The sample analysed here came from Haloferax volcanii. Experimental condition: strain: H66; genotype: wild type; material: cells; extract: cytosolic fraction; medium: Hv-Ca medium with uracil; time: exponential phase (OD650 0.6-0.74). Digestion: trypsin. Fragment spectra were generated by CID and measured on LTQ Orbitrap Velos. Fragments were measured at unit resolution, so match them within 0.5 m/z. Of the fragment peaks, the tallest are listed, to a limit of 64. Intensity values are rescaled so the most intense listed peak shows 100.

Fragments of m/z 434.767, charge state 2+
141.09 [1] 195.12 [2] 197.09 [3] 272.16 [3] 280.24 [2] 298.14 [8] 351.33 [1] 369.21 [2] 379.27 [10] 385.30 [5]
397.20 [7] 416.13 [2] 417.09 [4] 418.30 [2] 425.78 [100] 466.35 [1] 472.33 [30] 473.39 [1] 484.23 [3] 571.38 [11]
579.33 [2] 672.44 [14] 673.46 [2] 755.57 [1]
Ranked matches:
#1 IGDVVLPR, 99%
Mods: none | Elemental formula: C39H69N11O11 | Intensity explained: 50% | Backbone bonds with an ion: 1 of 7 | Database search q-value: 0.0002 | Neutral mass: 867.519 Da | Order taken from the database: I1-L6, P7-R8
Annotated peaks:
425.78,prec-H2O++
272.16,y2
579.33,b6-H2O
369.21,y7-H2O++